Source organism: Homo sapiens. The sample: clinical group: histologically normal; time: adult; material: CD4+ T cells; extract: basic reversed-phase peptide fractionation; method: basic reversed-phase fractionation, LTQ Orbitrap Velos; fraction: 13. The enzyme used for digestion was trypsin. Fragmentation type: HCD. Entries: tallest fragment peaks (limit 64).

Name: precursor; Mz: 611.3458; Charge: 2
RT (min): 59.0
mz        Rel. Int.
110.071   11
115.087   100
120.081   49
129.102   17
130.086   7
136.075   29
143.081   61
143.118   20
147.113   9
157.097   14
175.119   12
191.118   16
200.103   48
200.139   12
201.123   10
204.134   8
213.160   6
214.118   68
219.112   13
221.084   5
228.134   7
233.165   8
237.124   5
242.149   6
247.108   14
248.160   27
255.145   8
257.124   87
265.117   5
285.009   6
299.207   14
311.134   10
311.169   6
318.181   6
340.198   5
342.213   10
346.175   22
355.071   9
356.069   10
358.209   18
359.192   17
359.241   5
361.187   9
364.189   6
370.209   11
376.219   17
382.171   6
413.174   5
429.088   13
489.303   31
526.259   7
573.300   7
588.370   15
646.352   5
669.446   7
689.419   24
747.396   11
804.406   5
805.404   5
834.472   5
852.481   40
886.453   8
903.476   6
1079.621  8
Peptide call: [Carbamyl]-VGGIYTVLQTK (moderate); [Carbamyl]-VGGIYTVIQTK (very low)
The I/L forms fit the peaks equally well.
Observed mass: 1220.677 Da
Fragment matches (top candidate): a1 (115.087); b3 (257.124); b1 (143.081); b2 (200.103); y7 (852.481); y4 (489.303); Imm-Y (136.075); y2 (248.160); y6 (689.419); internal YTV-H2O (346.175); y3-H2O (358.209); y3-NH3 (359.192); y1-H2O (129.102); y3 (376.219); y5 (588.370); internal YT-H2O (247.108); b4 (370.209); internal TV (201.123); a4 (342.213); y1 (147.113); y1-NH3 (130.086); internal GGI (228.134); internal LQ (242.149); internal VL (213.160); internal YTV (364.189); internal YT (265.117); internal YT-CO (237.124); y7-H2O (834.472)